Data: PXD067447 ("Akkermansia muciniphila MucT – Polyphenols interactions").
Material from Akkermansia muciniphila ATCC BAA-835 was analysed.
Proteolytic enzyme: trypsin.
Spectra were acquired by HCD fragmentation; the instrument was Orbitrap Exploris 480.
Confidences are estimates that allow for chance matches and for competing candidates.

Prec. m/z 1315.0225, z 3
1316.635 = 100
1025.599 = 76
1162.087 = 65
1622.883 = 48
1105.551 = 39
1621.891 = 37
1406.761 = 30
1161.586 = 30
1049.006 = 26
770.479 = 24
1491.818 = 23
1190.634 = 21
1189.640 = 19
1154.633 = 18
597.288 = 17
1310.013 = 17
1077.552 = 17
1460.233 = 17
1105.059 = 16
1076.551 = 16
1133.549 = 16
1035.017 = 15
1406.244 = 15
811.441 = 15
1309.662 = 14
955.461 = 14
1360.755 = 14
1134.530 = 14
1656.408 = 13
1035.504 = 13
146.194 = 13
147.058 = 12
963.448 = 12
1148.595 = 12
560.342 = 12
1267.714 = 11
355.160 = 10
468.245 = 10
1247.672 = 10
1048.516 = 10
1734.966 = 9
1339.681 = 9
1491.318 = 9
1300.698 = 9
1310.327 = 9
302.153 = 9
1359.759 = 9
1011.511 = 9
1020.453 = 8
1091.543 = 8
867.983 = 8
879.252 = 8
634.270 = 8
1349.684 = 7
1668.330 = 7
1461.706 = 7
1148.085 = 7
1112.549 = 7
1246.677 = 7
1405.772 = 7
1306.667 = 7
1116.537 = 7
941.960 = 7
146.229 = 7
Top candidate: GMLC[+71.0371]SASELGLPDKEHGLWILPQELEPGTPISQVVK
Conf.: 40%
Competing matches: something unlisted (60%)
Annotated peaks: 1025.60 -> y(10), 1162.09 -> b(21)++ iso1, 1622.88 -> y(15) iso1, 1105.55 -> b(20)++ iso1, 1621.89 -> y(15), 1161.59 -> b(21)++, 770.48 -> y(7), 1154.63 -> y(11), 597.29 -> internal PQELE, 1105.06 -> b(20)++, 1133.55 -> b(11), 811.44 -> y(15)++, 955.46 -> b(18)++, 560.34 -> y(5), 1267.71 -> y(12), 355.16 -> internal PQE, 468.25 -> internal LPQE, 1048.52 -> b(19)++, 1734.97 -> y(16), 302.15 -> b(3), 1020.45 -> b(10), 867.98 -> y(16)++, 634.27 -> b(6), 1405.77 -> y(25)++